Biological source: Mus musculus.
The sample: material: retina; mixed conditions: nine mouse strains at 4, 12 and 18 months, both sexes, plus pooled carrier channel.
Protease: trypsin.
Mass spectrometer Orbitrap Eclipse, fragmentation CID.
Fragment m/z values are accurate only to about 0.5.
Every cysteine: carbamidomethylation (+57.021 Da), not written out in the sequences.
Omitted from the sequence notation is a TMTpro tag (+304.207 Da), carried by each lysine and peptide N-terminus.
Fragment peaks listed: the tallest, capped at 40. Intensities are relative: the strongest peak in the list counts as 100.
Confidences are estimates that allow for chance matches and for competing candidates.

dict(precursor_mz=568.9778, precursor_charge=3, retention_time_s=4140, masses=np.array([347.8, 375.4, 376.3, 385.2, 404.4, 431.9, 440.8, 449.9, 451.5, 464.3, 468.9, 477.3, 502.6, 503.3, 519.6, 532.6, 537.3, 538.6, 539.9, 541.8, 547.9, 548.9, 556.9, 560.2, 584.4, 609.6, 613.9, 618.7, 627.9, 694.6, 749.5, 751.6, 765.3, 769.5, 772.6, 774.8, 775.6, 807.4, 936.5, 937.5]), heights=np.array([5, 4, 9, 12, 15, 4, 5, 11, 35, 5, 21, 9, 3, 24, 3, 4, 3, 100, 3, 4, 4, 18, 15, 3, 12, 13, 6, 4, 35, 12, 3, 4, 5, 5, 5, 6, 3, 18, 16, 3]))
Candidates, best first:
1) M[+15.9949]ELLECASK (confident)
Molecular formula: C60[13C]14H127N13[15N]4O23S2 | Calculated monoisotopic mass: 1703.9083 Da | Error: +1.9 ppm | Backbone bonds with an ion: 6 of 8 | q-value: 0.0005 | Protein match: Retinoschisin (Rs1, Q9Z1L4) | Taxon: Mus musculus | Residues the ladder does not order: M1-L3
Identified fragments:
mz,ion
376.3,y4-H2O(2+)
385.2,y4(2+)
404.4,b4(2+)
449.9,y5(2+)
451.5,y1
468.9,b5(2+)
538.6,y2
539.9,b6-H2O(2+)
548.9,b6(2+)
584.4,b7(2+)
609.6,y3
694.6,b3
751.6,y4-H2O
769.5,y4
807.4,b4
936.5,b5
937.5,b5 iso1